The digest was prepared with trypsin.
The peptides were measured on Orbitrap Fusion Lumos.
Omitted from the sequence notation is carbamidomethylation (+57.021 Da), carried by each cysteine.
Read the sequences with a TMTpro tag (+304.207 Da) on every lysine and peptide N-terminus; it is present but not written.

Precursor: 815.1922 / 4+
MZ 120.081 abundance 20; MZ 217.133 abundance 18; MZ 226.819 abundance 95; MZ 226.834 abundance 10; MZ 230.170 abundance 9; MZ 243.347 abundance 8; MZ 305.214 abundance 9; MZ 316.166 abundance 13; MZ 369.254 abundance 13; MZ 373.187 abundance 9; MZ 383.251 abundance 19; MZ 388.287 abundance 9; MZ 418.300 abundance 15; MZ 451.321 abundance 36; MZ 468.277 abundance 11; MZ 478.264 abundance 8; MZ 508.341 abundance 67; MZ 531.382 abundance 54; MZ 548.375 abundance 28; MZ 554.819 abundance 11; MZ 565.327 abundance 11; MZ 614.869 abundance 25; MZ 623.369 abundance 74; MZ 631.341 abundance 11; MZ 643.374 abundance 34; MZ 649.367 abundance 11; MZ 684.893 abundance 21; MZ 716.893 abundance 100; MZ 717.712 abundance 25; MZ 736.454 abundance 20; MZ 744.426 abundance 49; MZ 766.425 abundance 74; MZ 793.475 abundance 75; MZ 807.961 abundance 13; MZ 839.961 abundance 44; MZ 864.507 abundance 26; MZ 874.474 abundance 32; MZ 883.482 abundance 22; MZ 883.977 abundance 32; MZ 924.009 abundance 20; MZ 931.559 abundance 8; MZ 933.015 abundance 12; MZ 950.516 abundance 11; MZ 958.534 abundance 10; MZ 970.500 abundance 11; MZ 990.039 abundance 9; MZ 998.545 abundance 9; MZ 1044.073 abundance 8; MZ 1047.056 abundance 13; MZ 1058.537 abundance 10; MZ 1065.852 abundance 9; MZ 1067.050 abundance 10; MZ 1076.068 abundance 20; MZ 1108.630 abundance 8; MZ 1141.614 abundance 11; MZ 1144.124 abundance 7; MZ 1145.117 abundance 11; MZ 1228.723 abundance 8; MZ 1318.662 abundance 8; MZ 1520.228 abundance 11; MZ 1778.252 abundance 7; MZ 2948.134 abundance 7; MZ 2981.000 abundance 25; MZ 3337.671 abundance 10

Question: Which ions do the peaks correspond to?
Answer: {"451.32": "y1 +K", "508.34": "y2 +G", "623.37": "y3 +D", "736.45": "y4 +L", "793.48": "y5 +G", "864.51": "y6 +A", "1108.63": "y8 +PF", "554.82": "y8 2+", "418.30": "b1 +I", "931.56": "b5", "565.33": "b7 2+ +PT", "1228.72": "b8 +V", "614.87": "b8 2+", "643.37": "b9 2+ +G", "716.89": "b10 2+ +M[Oxidation]", "766.43": "b11 2+ +V", "839.96": "b12 2+ +F", "883.48": "b13 2+ +S", "933.02": "b14 2+ +V", "990.04": "b15 2+ +N", "1047.06": "b16 2+ +N", "631.34": "y10-H2O 2+", "874.47": "b13-H2O 2+", "924.01": "b14-H2O 2+", "1067.05": "b17-NH3 2+", "316.17": "int PFA", "373.19": "int GPFA", "120.08": "Imm-F", "305.21": "whole tag", "883.98": "b13 2+ isotope"}

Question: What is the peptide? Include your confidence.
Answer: IRVEEPTVGM[Oxidation]VFSVNNGPFAGLDGK
Match confidence: secure

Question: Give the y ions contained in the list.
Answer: y1, y2, y3, y4, y5, y6 and y8.

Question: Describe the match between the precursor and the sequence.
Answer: Calculated m/z 815.1926 implies an error of -0.4 ppm.

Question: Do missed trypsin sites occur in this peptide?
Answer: 1 found, after R2.

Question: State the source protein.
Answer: Large ribosomal subunit assembly factor BipA (typA, Q6MRF0), residues 302 to 326.